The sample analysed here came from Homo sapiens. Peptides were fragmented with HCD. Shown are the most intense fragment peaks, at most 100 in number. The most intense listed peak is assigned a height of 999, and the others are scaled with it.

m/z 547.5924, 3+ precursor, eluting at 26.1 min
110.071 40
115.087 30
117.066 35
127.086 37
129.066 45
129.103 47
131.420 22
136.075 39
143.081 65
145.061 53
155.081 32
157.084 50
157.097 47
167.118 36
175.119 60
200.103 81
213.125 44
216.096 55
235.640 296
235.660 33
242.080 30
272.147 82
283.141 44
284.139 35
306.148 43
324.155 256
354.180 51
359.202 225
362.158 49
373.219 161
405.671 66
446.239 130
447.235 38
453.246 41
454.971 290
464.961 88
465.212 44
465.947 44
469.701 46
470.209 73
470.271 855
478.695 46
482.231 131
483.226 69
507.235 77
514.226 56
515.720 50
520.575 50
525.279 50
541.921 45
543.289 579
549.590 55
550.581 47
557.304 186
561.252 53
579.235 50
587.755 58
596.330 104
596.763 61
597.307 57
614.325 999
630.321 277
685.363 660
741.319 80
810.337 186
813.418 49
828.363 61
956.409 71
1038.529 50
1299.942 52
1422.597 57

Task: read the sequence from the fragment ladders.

In neutral form, the 3+ precursor at m/z 547.5924 has a mass of 1639.755 Da.

Reading the y ions from the C-terminus, with water plus a proton (19.018) as the start:
y1 175.119: +156.101 = R
y3 373.219: +198.100 = a gap that may be P + T (this step gives no order)
y4 470.271: +97.052 = P
y5 557.304: +87.033 = S
y6 614.325: +57.021 = G
y7 685.363: +71.038 = A
y8 813.418: +128.055 = Q
Delta (MH+ - last y): 827.34 = unidentified residues

b series read N-terminus first; origin at a proton (1.007):
b2 143.081: +142.074 = perhaps A + A
b3 200.103: +57.022 = G
b5 354.180: +154.077 = a gap that may be G + P (this step gives no order)
b6 482.231: +128.051 = Q
b? 741.319: +259.088 = a gap that may be C(+57.02) + V, or M + Q (this step gives no order)
b? 956.409: +215.090 = a gap that may be N + T, or Q + S (this step gives no order)

Given the precursor mass, the b ion at 741.319 and the y ion at 813.418 break bonds that are 87.03 apart: S

From these steps alone: [142.074 Da]G[154.077 Da]Q[259.088 Da]SQAGSP[198.100 Da]R.

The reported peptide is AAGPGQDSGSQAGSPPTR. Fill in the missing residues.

142.074 = AA (calculated 142.074)
154.077 = PG (calculated 154.074)
259.088 = DSG (calculated 259.080)
198.100 = PT (calculated 198.100)
Calculated mass 1639.755 Da; observed 1639.755 Da.

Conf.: 99%
Peak identities: 115.087 a(2); 117.066 internal SG-CO; 127.086 internal GP-CO; 129.066 internal AG; 143.081 b(2); 145.061 internal SG; 155.081 internal GP; 175.119 y(1); 200.103 b(3); 216.096 internal SQ; 235.640 y(4) 2+; 283.141 internal PGQ; 354.180 b(5); 373.219 y(3); 453.246 y(4)-NH3; 465.212 b(6)-NH3; 470.271 y(4); 482.231 b(6); 541.921 p-NH3 3+; 557.304 y(5); 614.325 y(6); 685.363 y(7); 741.319 b(9); 810.337 b(10)-H2O; 813.418 y(8); 956.409 b(11)